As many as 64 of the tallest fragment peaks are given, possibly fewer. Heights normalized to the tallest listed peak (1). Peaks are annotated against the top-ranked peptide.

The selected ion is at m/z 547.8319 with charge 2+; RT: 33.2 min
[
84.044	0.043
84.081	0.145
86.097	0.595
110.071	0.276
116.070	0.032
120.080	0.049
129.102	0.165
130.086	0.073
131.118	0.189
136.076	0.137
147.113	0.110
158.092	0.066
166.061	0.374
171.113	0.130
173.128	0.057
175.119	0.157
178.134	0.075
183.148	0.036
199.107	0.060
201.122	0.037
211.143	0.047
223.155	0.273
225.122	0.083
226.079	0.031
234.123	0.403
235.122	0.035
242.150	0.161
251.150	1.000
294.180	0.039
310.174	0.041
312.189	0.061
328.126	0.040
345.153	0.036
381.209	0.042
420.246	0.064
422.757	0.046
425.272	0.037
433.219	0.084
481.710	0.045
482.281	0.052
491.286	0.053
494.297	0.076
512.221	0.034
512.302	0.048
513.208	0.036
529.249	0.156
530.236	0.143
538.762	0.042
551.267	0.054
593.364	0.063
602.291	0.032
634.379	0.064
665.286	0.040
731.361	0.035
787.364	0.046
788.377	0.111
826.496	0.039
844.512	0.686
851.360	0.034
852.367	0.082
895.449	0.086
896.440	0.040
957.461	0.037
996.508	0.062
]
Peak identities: [(147.11, "y1"), (420.25, "y4"), (634.38, "y6"), (844.51, "y8"), (422.76, "y8^2"), (491.29, "y9^2"), (251.15, "b2"), (129.10, "y1-18"), (130.09, "y1-17"), (826.50, "y8-18"), (482.28, "y9-18^2"), (223.16, "a2"), (173.13, "internal-LS-28"), (183.15, "internal-PL-28"), (201.12, "internal-LS"), (211.14, "internal-PL"), (294.18, "internal-PLT-18"), (312.19, "internal-PLT"), (425.27, "internal-PLTL"), (84.08, "immonium K-17"), (86.10, "immonium L/I"), (110.07, "immonium H")]
First choice: LHPLTLSVSK [near certain]
Elemental formula: C50H87N13O14
Precursor mass error: -0.3 ppm
Bonds covered: 5 of 9
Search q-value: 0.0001
Source protein: Glucose-1-phosphate thymidylyltransferase (SAMN05192545_3385, A0ABY0UX47)
Protein positions: 14-23
Order not fixed by the main ion series: P3-L4, T5-L6, S7-S9

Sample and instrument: The material is from Maribacter sp. MAR_2009_72. The enzyme used for digestion was trypsin. Recorded with HCD fragmentation (instrument: Q Exactive HF).